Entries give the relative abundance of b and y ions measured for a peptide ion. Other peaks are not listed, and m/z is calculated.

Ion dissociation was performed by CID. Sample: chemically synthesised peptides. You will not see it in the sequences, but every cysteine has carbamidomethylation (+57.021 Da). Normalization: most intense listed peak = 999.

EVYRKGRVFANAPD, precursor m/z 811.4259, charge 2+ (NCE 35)
231.098   46 [y2]; 302.135   23 [y3]; 494.788   46 [b8²⁺];
548.283   93 [b4]; 568.322   46 [b9²⁺]; 603.841   46 [b10²⁺];
615.839   46 [y11²⁺]; 634.283   46 [y6]; 660.862   279 [b11²⁺];
676.378   116 [b5]; 696.381   325 [b12²⁺]; 697.370   279 [y12²⁺];
733.399   70 [b6]; 744.907   837 [b13²⁺]; 746.905   999 [y13²⁺];
889.500   70 [b7]; 946.474   139 [y9]; 1074.569   232 [y10]

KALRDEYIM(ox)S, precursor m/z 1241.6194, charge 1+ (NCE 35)
469.325   274 [b4]; 584.352   820 [b5]; 658.275   12 [y5];
713.394   999 [b6]; 773.302   24 [y6]; 876.457   190 [b7];
929.403   119 [y7]; 989.541   452 [b8]; 1042.487   190 [y8];
1113.525   297 [y9]; 1136.577   939 [b9]

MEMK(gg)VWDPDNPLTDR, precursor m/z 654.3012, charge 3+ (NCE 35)
261.090   210 [b2]; 290.146   20 [y2]; 301.169   60 [y5²⁺];
358.190   40 [y6²⁺]; 391.194   60 [y3]; 392.131   70 [b3];
460.212   70 [b6²⁺]; 464.230   999 [y8²⁺]; 504.278   60 [y4];
517.725   190 [b7²⁺]; 521.744   370 [y9²⁺]; 566.252   20 [b8²⁺];
601.330   350 [y5]; 614.783   460 [y10²⁺]; 623.765   70 [b9²⁺];
634.269   170 [b4]; 664.318   40 [y11²⁺]; 680.787   90 [b10²⁺];
715.373   200 [y6]; 729.313   30 [b11²⁺]; 733.337   340 [b5];
785.386   290 [y12²⁺]; 785.855   240 [b12²⁺]; 830.400   60 [y7];
836.379   20 [b13²⁺]; 850.907   979 [y13²⁺]; 893.892   10 [b14²⁺];
915.428   280 [y14²⁺]; 919.416   170 [b6]; 927.453   430 [y8];
1034.443   270 [b7]; 1042.480   160 [y9]; 1228.559   20 [y10];
1246.523   10 [b9]; 1360.566   20 [b10]

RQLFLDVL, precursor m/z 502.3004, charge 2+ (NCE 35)
231.170   40 [y2]; 346.197   30 [y3]; 387.219   50 [b6²⁺];
398.251   20 [b3]; 436.753   999 [b7²⁺]; 459.281   30 [y4];
545.319   50 [b4]; 606.350   10 [y5]; 658.404   90 [b5];
773.430   180 [b6]; 872.499   240 [b7]

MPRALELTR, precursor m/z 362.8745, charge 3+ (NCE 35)
175.119   10 [y1]; 276.167   30 [y2]; 285.165   20 [b5²⁺];
349.686   60 [b6²⁺]; 351.711   20 [y6²⁺]; 389.251   70 [y3];
429.761   20 [y7²⁺]; 478.288   999 [y8²⁺]; 518.293   30 [y4];
569.323   10 [b5]

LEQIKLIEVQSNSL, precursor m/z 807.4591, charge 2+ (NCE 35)
333.177   20 [y3]; 371.193   60 [b3]; 420.209   90 [y4];
484.277   90 [b4]; 548.267   460 [y5]; 597.858   30 [b10²⁺];
612.372   60 [b5]; 641.374   20 [b11²⁺]; 647.336   250 [y6];
686.396   110 [y12²⁺]; 698.396   70 [b12²⁺]; 725.456   150 [b6];
741.912   310 [b13²⁺]; 750.917   30 [y13²⁺]; 776.378   490 [y7];
838.540   729 [b7]; 889.463   100 [y8]; 967.582   450 [b8];
1002.547   90 [y9]; 1066.651   999 [b9]; 1130.642   110 [y10];
1194.709   440 [b10]; 1243.726   40 [y11]; 1281.741   60 [b11];
1371.784   10 [y12]; 1395.784   10 [b12]

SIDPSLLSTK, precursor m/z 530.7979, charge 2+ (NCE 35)
201.123   240 [b2]; 316.150   250 [b3]; 335.193   50 [y3];
373.226   50 [y7²⁺]; 430.740   260 [y8²⁺]; 448.277   50 [y4];
487.282   10 [y9²⁺]; 613.319   20 [b6]; 648.393   10 [y6];
726.403   30 [b7]; 745.445   480 [y7]; 860.472   999 [y8]

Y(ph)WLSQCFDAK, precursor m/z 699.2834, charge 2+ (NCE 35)
218.150   30 [y2]; 333.177   60 [y3]; 428.187   10 [y7²⁺];
430.116   679 [b2]; 480.245   70 [y4]; 484.729   50 [y8²⁺];
543.200   440 [b3]; 577.769   50 [y9²⁺]; 630.232   90 [b4];
640.276   330 [y5]; 758.291   80 [b5]; 768.334   200 [y6];
855.367   999 [y7]; 918.322   60 [b6]; 968.451   609 [y8];
1065.390   80 [b7]; 1154.530   10 [y9]; 1180.417   110 [b8];
1251.454   90 [b9]

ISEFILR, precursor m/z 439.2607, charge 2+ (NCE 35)
175.119   70 [y1]; 201.123   350 [b2]; 288.203   110 [y2];
330.166   120 [b3]; 339.203   40 [y5²⁺]; 401.287   100 [y3];
477.234   40 [b4]; 548.355   230 [y4]; 590.318   40 [b5];
677.398   999 [y5]; 703.403   20 [b6]

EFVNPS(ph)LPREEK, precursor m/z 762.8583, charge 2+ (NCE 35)
276.155   20 [y2]; 277.118   20 [b2]; 376.187   20 [b3];
405.198   100 [y3]; 469.721   90 [y7²⁺]; 490.230   40 [b4];
518.247   80 [y8²⁺]; 560.763   40 [b9²⁺]; 561.299   30 [y4];
575.269   460 [y9²⁺]; 587.282   10 [b5]; 625.284   30 [b10²⁺];
658.352   140 [y5]; 689.806   20 [b11²⁺]; 698.337   360 [y11²⁺];
754.281   999 [b6]; 771.436   30 [y6]; 867.365   30 [b7];
938.434   60 [y7]; 1035.487   130 [y8]; 1249.561   10 [b10]

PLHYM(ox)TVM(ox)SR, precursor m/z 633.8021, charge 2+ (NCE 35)
262.151   15 [y2]; 348.203   108 [b3]; 409.186   31 [y3];
508.255   31 [y4]; 511.266   61 [b4]; 528.734   999 [y8²⁺];
585.276   108 [y9²⁺]; 609.302   77 [y5]; 658.302   31 [b5];
756.338   138 [y6]; 759.349   15 [b6]; 858.418   31 [b7];
919.401   307 [y7]; 1005.453   31 [b8]; 1056.460   77 [y8]